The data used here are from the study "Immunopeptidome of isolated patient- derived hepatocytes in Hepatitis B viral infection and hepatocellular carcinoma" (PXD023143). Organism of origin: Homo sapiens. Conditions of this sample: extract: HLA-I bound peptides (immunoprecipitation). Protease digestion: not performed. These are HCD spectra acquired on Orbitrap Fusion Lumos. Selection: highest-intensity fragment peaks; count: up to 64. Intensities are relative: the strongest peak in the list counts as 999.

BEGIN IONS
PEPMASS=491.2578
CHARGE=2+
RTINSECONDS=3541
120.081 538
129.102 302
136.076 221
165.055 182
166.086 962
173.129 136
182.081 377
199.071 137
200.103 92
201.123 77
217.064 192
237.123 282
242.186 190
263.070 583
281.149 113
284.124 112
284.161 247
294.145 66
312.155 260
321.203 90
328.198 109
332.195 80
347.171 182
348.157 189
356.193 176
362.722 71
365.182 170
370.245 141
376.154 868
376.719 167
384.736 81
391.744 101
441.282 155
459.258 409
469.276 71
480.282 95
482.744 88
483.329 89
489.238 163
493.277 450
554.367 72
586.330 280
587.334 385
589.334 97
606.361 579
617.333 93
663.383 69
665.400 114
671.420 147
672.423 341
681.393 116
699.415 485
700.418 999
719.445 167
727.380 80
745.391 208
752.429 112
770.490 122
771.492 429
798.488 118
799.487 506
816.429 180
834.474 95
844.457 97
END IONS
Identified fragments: y1 +F (166.086); y2 +A (237.123); y3 +Q (365.182); y4 +K (493.277); y5 +L (606.361); y6 +I (719.445); y7 +D (834.474); b2 +M[Oxidation]D (263.070); b3 +I (376.154); b4 +L (489.238); b5 +K (617.333); b6 +Q (745.391); b7 +A (816.429); y3-H2O (347.171); y5-NH3 (589.334); b2-CH4SO (199.071); b3-CH4SO (312.155); b6-CH4SO (681.393); b6-H2O (727.380); b7-CH4SO (752.429); a3 (348.157); parent-CH4SO^2 (459.258); parent-NH3^2 (482.744); KQA internal (328.198); LKQ internal (370.245); LKQA internal (441.282); ILKQ internal (483.329); Imm-F (120.081)
Best candidate: M[Oxidation]DILKQAF (prob. 0.99)
Modified residues: oxidation on M1
Precursor mass error: +1.0 ppm
Explained intensity: 50%
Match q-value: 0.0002
Protein's organism: Homo sapiens
Measured neutral mass: 980.501 Da